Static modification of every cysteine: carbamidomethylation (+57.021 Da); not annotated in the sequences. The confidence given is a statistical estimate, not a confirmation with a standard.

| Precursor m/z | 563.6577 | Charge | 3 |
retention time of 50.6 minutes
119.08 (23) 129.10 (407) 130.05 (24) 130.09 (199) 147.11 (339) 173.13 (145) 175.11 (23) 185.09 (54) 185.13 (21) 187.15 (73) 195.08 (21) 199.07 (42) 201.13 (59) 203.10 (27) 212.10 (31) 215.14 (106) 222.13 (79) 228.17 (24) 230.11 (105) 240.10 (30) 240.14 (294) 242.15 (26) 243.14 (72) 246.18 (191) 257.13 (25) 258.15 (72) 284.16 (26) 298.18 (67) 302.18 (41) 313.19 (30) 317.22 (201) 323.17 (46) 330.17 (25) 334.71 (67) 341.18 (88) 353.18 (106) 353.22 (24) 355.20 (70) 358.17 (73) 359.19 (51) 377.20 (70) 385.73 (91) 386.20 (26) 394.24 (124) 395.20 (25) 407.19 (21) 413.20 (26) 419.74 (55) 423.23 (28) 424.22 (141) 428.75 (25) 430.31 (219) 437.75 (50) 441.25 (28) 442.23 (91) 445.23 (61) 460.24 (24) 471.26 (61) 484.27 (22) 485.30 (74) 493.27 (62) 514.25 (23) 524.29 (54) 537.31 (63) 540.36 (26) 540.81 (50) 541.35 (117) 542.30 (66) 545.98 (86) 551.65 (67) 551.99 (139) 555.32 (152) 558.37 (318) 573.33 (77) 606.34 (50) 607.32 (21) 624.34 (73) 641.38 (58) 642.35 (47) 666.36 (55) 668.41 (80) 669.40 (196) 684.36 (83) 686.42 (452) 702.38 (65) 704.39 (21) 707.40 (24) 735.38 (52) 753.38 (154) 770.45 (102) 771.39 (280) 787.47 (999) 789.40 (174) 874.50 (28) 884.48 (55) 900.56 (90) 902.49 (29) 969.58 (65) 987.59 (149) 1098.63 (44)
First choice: EKTTLESLTQQLAVK
Match confidence: 0.99
Competing matches: -
Elemental formula: C73H129N19O26
Error: +9.3 ppm
Backbone bonds with an ion: 13 of 14
Order taken from the database: E1-K2
Peak annotations: 129.10 [y1-H2O], 130.09 [y1-NH3], 147.11 [y1], 173.13 [SL-CO internal], 175.11 [TT-CO internal], 185.09 [TT-H2O internal], 185.13 [LA internal], 187.15 [TL-CO internal], 201.13 [SL internal], 203.10 [TT internal], 212.10 [TQ-H2O internal], 215.14 [TL internal], 228.17 [y2-H2O], 230.11 [TQ internal], 240.14 [b2-H2O], 242.15 [QL internal], 243.14 [LE internal], 246.18 [y2], 257.13 [QQ internal], 258.15 [b2], 284.16 [SLT-H2O internal], 302.18 [SLT internal], 313.19 [QLA internal], 317.22 [y3], 330.17 [LES internal], 341.18 [b3-H2O], 358.17 [TQQ internal], 359.19 [b3], 385.73 [y7-NH3 2+], 386.20 [b7-H2O 2+], 394.24 [y7 2+], 430.31 [y4], 441.25 [QQLA internal], 442.23 [b4-H2O], 445.23 [TTLE internal], 460.24 [b4], 471.26 [LTQQ internal], 485.30 [y9-H2O 2+], 493.27 [b9-H2O 2+], 555.32 [b5-H2O], 558.37 [y5], 573.33 [b5], 669.40 [y6-NH3], 684.36 [b6-H2O], 686.42 [y6], 702.38 [b6], 707.40 [y13-H2O 2+], 770.45 [y7-NH3], 771.39 [b7-H2O], 787.47 [y7], 789.40 [b7], 874.50 [a8], 884.48 [b8-H2O], 900.56 [y8], 902.49 [b8], 969.58 [y9-H2O], 987.59 [y9], 1098.63 [y10-H2O]

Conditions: Organism(s): Homo sapiens. enzyme=trypsin. Precursor fragmentation: HCD.